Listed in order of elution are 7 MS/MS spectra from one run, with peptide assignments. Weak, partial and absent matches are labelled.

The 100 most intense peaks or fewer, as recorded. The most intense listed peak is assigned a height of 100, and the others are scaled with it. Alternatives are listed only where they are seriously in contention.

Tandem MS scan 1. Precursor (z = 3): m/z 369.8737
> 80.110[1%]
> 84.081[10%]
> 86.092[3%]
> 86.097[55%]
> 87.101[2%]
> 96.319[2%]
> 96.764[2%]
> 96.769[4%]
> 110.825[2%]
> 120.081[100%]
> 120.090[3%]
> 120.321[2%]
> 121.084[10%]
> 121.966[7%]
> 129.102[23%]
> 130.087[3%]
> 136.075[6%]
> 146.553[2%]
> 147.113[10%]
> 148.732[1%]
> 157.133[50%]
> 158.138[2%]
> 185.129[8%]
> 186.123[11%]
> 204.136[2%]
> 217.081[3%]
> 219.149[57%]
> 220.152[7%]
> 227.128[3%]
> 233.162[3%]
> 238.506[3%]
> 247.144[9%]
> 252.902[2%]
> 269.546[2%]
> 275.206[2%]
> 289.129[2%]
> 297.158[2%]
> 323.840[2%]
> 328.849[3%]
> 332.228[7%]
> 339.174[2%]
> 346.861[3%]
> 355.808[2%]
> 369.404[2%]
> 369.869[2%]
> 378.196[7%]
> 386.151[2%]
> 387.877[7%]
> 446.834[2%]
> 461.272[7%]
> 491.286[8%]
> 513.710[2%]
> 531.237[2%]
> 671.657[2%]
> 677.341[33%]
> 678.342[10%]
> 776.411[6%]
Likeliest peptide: ALFVSEEGKK 0.99
Modifications: none | Bonds covered: 7 of 9 | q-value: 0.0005
Fragment assignments: 84.08: immonium K-NH3, 86.10: immonium L/I, 87.10: immonium L/I+i, 120.08: immonium F, 121.08: immonium F+i, 129.10: y1-H2O, 130.09: y1-NH3, 147.11: y1, 157.13: a2, 158.14: a2+i, 185.13: b2, 186.12: int(GK), 217.08: int(SE), 219.15: int(FV-CO), 220.15: int(FV-CO)+i, 247.14: int(FV), 275.21: y2, 332.23: y3, 339.17: y6^2, 369.87: precursor^3, 461.27: y4, 677.34: y6, 678.34: y6+i, 776.41: y7

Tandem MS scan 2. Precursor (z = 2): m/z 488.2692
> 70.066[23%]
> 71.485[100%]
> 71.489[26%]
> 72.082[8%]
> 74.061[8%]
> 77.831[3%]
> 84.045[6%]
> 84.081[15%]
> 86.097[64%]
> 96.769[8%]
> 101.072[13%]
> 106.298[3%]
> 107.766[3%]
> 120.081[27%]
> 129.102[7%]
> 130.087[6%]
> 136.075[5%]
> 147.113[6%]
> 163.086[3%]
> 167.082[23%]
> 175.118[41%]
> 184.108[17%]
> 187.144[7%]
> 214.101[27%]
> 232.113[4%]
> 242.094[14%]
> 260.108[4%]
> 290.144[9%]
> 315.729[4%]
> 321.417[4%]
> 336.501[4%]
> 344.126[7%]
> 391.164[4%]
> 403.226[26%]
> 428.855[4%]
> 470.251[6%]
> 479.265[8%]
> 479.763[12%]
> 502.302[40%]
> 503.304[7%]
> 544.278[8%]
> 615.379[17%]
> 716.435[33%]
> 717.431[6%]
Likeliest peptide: QMTLVLDR 0.99
Modifications: none | Bonds covered: 6 of 7 | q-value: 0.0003 | From protein: Triokinase/FMN cyclase (Tkfc, Q4KLZ6) | Taxon: Rattus norvegicus
Fragment assignments: 72.08: immonium V, 74.06: immonium T, 84.05: immonium Q-NH3, 86.10: immonium L/I, 101.07: a1, 175.12: y1, 232.11: a2, 242.09: b2-H2O, 260.11: b2, 290.14: y2, 344.13: b3-NH3, 403.23: y3, 479.27: precursor-H2O^2, 479.76: precursor-NH3^2, 502.30: y4, 503.30: y4+i, 615.38: y5, 716.44: y6

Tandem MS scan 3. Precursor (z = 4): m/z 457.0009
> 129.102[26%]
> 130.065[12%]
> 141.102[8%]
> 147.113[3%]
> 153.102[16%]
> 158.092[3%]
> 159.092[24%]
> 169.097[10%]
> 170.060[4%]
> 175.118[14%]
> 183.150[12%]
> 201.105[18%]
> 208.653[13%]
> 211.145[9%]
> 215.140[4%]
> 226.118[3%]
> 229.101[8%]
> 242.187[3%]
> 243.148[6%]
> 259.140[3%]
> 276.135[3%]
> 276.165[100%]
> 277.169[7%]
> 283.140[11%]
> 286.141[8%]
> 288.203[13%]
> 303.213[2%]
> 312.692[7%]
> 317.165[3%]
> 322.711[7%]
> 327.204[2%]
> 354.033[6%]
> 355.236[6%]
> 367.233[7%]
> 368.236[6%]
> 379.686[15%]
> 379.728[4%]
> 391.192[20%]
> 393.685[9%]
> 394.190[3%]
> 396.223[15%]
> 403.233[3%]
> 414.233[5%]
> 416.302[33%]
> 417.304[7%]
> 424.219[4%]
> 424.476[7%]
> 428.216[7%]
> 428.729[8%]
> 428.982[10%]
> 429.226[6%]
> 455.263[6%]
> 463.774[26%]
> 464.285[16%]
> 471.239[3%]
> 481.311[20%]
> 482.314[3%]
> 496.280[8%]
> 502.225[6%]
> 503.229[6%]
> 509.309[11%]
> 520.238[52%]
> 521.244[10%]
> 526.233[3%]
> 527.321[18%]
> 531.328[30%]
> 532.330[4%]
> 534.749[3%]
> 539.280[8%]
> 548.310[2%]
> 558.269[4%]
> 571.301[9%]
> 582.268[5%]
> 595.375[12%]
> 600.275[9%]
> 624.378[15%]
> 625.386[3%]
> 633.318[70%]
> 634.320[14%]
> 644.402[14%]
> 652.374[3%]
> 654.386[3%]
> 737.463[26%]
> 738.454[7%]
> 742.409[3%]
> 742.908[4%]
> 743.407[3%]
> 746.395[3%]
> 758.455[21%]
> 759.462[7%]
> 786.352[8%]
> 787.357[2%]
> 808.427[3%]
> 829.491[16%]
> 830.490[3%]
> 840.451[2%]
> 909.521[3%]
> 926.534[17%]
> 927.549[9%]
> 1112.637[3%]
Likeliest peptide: LPMNKEWPANLDLRK 0.99
Modifications: none | Bonds covered: 12 of 14 | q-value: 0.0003 | From protein: Carbamoyl-phosphate synthase [ammonia], mitochondrial (Cps1, P07756) | Taxon: Rattus norvegicus
Fragment assignments: 129.10: y1-H2O, 147.11: y1, 159.09: immonium W, 183.15: a2, 208.65: y3^2, 211.15: b2, 283.14: int(PAN), 303.21: y2, 322.71: y5^2, 379.73: y6^2, 396.22: int(PANL), 416.30: y3, 417.30: y3+i, 428.73: y14^4, 428.98: y14^4+i, 455.26: y8-NH3^2, 463.77: y8^2, 471.24: int(PMNK), 503.23: int(MNKE), 531.33: y4, 532.33: y4+i, 548.31: y9-NH3^2, 558.27: int(NKEW), 571.30: y14^3, 644.40: y5, 742.41: y12^2, 742.91: y12^2+i, 743.41: y12^2+2i, 758.46: y6, 759.46: y6+i, 829.49: y7, 830.49: y7+i, 909.52: y8-NH3, 926.53: y8, 1112.64: y9
Likely interfering peptide: IKIGDPLLEDTR/3 at m/z 457.26, with 175.12: y1, 242.19: b2, 276.17: y2, 391.19: y3, 520.24: y4, 527.32: b5, 624.38: b6, 633.32: y5

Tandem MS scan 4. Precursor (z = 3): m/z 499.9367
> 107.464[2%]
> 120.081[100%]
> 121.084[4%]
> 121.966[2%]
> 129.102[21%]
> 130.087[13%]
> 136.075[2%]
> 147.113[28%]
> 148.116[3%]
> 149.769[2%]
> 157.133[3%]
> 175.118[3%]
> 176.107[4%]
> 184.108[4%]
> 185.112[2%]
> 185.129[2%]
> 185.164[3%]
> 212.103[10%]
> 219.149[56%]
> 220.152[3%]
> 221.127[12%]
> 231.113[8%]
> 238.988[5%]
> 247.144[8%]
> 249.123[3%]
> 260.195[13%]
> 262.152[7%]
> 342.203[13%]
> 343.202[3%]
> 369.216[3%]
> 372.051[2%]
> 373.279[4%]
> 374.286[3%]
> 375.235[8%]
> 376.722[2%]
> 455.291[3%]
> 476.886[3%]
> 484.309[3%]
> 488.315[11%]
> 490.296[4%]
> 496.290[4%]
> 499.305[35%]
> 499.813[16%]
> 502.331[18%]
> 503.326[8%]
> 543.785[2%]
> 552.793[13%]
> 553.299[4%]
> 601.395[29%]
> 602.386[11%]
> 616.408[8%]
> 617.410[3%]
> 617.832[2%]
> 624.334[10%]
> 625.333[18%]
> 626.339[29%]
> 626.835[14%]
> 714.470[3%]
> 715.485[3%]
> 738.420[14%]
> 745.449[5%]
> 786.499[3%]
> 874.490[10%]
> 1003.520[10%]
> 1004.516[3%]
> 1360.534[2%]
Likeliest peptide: FVFTEEEKLLSR 0.99
Modifications: none | Bonds covered: 10 of 11 | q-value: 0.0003
Fragment assignments: 120.08: immonium F, 121.08: immonium F+i, 175.12: y1, 219.15: a2, 220.15: a2+i, 221.13: int(FT-CO), 231.11: int(FT-H2O), 247.14: b2, 249.12: int(FT), 262.15: y2, 375.24: y3, 484.31: int(EKLL), 488.32: y4, 543.79: y9-H2O^2, 552.79: y9^2, 553.30: y9^2+i, 616.41: y5, 617.41: y5+i, 626.34: y10^2, 626.84: y10^2+i, 745.45: y6, 874.49: y7, 1003.52: y8, 1004.52: y8+i

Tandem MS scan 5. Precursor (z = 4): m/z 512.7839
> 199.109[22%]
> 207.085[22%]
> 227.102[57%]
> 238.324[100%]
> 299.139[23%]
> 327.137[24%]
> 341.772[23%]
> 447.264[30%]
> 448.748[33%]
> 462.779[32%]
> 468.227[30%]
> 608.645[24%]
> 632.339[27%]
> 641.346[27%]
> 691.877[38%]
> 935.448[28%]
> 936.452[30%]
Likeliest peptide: IGPEGLVTEVEHGGILGSRK 0.60
Fragment assignments: 447.26: y4, 462.78: y9^2, 632.34: y12-H2O^2, 641.35: y12^2, 691.88: y13^2

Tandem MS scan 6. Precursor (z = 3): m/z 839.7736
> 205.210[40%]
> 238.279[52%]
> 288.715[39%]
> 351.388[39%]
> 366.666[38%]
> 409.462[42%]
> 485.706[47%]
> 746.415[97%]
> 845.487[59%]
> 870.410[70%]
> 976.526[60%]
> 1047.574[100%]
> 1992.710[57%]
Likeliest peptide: HDGNVIFSPFGLSVAMVNLMLGAK 0.60
Fragment assignments: 746.42: y7, 845.49: y8, 870.41: b8, 976.53: y9, 1047.57: y10

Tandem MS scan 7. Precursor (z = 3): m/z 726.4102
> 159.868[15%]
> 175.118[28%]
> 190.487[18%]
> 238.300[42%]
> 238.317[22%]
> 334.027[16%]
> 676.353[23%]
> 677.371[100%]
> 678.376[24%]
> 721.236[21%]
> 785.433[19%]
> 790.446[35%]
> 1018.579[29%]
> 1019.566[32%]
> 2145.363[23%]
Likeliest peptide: QLMVFGVVTAIDLLNFVAAR 0.90
Modifications: none | Bonds covered: 5 of 19 | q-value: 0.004 | From protein: Cystathionine beta-synthase (Cbs, P32232) | Taxon: Rattus norvegicus
Fragment assignments: 175.12: y1, 676.35: b6, 677.37: y6, 678.38: y6+i, 790.45: y7, 1018.58: y9

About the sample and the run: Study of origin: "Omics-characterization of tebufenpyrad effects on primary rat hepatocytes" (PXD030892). Sampled organism(s): Rattus norvegicus. Experimental condition: treatment: vehicle (DMSO); dose: 0 µM (1% DMSO); time: 24 h. Peptides were produced with trypsin as the protease. Mass spectrometer: Q Exactive.